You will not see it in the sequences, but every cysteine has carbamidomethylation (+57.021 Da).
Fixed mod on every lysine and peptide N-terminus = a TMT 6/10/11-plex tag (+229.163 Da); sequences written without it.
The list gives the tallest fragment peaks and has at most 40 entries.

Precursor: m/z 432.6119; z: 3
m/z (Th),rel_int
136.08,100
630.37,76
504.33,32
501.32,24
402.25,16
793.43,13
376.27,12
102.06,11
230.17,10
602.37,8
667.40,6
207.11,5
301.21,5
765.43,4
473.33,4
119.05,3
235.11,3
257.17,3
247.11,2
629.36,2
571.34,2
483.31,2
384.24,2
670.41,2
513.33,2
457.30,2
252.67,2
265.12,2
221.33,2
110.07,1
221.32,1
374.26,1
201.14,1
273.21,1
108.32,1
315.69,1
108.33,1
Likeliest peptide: AGGVGVIHK
Chance of being right: 0.90
Modified residues: only the fixed ones | Monoisotopic mass: 1294.8127 Da | Error: +0.9 ppm | Intensity explained: 10% | Cleavages seen: 5 of 8 | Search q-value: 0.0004 | Organism: Oceanidesulfovibrio marinus | Residues whose order the peaks leave open: G2-G5
Fragment annotation:
376.27: y1 +K
513.33: y2 +H
257.17: y2++
301.21: b1 +A
571.34: b5
670.41: b6 +V
273.21: a1
110.07: imm(H)
230.17: whole tag
Looks chimeric with: ATVEYAGK, 3+, precursor 432.92. Ions: b2 402.25, b3 501.32, y3 504.33, b4 630.37, y4 667.40, b5 793.43

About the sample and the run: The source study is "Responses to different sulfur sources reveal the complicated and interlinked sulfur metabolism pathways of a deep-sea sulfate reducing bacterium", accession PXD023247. The biological source of the sample is Oceanidesulfovibrio marinus. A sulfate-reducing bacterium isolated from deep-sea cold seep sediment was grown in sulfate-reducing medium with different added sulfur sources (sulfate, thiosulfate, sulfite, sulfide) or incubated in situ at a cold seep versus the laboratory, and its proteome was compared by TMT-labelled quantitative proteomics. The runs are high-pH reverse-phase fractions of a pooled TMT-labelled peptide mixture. Recorded for this sample: run type: fraction series; strain: CS1; material: cells. Proteins were cut into peptides with trypsin. Instrument used: Q Exactive Plus. Fragmentation used: HCD.